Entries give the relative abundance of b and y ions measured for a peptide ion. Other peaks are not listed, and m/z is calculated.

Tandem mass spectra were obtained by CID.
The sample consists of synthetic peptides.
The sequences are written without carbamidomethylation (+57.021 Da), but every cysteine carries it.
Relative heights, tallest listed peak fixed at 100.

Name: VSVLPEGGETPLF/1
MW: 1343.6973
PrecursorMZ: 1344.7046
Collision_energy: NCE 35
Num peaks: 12
477.271 2 y4
682.377 3 b7
720.356 3 y7
739.398 3 b8
849.399 1 y8
868.441 16 b9
946.452 100 y9
969.489 61 b10
1059.536 24 y10
1066.542 2 b11
1158.604 2 y11
1179.626 43 b12

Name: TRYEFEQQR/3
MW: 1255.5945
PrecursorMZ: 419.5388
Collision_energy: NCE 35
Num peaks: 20
129.582 2 b2++
175.119 10 y1
211.113 1 b3++
216.122 9 y3++
258.156 14 b2
275.635 15 b4++
280.643 14 y4++
303.178 32 y2
349.169 51 b5++
354.177 26 y5++
413.690 59 b6++
431.236 100 y3
477.719 30 b7++
500.230 5 y7++
550.262 46 b4
560.279 36 y4
578.281 3 y8++
697.330 22 b5
707.347 7 y5
826.373 7 b6

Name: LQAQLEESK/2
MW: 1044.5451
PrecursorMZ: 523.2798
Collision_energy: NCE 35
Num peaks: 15
234.145 5 y2
242.150 26 b2
313.187 6 b3
363.187 4 y3
441.246 3 b4
466.738 6 y8++
492.230 8 y4
554.330 3 b5
605.314 8 y5
683.372 3 b6
733.373 11 y6
804.410 100 y7
812.415 5 b7
899.447 1 b8
932.468 2 y8

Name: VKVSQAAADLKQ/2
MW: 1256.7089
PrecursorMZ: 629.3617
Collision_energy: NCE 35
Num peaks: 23
228.171 7 b2
275.171 10 y2
327.239 10 b3
342.706 5 b7++
388.255 44 y3
414.271 3 b4
492.280 2 b10++
503.282 14 y4
542.330 12 b5
556.327 36 b11++
574.320 14 y5
579.828 15 y11++
613.367 14 b6
645.357 13 y6
684.404 16 b7
716.394 19 y7
755.441 19 b8
844.452 6 y8
870.468 100 b9
931.484 34 y9
983.552 70 b10
1030.553 45 y10
1111.647 48 b11

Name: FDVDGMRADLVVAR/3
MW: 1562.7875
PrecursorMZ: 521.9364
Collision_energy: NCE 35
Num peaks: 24
175.119 2 y1
246.156 2 y2
263.103 23 b2
345.224 9 y3
362.171 7 b3
411.184 2 b7++
444.293 9 y4
446.703 3 b8++
450.275 6 y8++
477.198 6 b4
504.216 11 b9++
515.795 3 y9++
544.306 27 y10++
557.377 5 y5
560.758 8 b10++
601.819 59 y11++
610.292 14 b11++
651.353 100 y12++
659.827 3 b12++
665.260 2 b6
672.404 2 y6
695.345 1 b13++
708.867 24 y13++
743.441 2 y7

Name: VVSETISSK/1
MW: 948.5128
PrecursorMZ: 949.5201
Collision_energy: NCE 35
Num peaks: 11
321.177 28 y3
415.219 5 b4
434.261 25 y4
516.266 26 b5
535.309 67 y5
629.350 21 b6
664.351 19 y6
716.383 14 b7
751.383 100 y7
803.415 5 b8
850.452 11 y8